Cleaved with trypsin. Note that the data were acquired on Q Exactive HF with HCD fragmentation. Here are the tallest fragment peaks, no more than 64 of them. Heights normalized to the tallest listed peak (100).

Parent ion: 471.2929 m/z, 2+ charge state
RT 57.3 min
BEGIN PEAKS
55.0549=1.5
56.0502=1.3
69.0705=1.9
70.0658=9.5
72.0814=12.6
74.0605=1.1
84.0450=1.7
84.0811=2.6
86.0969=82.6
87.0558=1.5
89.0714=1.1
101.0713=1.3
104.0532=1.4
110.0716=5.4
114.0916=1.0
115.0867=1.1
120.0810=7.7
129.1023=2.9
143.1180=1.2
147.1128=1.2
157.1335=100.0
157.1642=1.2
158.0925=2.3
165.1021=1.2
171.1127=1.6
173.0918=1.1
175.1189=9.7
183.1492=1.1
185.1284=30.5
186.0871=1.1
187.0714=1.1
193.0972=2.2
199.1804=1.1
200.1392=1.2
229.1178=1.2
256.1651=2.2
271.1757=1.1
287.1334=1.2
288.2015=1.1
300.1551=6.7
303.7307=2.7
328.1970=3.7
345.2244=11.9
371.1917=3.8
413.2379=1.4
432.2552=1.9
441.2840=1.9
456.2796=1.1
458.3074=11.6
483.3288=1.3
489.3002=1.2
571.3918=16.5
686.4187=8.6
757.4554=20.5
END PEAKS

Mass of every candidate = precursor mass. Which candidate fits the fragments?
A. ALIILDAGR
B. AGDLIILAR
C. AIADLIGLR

Pick C, AIADLIGLR. The matched b and y ions number 3 for A, 1 for B and 10 for C.

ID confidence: 0.99
Matched peaks:
mz,ion
86.0969,imm. L/I
143.1180,int. IG-CO
157.1335,a(2)
158.0925,y(1)-NH3
171.1127,int. IG
175.1189,y(1)
185.1284,b(2)
187.0714,int. AD
229.1178,int. DL
256.1651,b(3)
271.1757,y(2)-NH3
288.2015,y(2)
300.1551,int. IAD
328.1970,y(3)-NH3
345.2244,y(3)
371.1917,b(4)
413.2379,int. IADL
441.2840,y(4)-NH3
458.3074,y(4)
571.3918,y(5)
686.4187,y(6)
757.4554,y(7)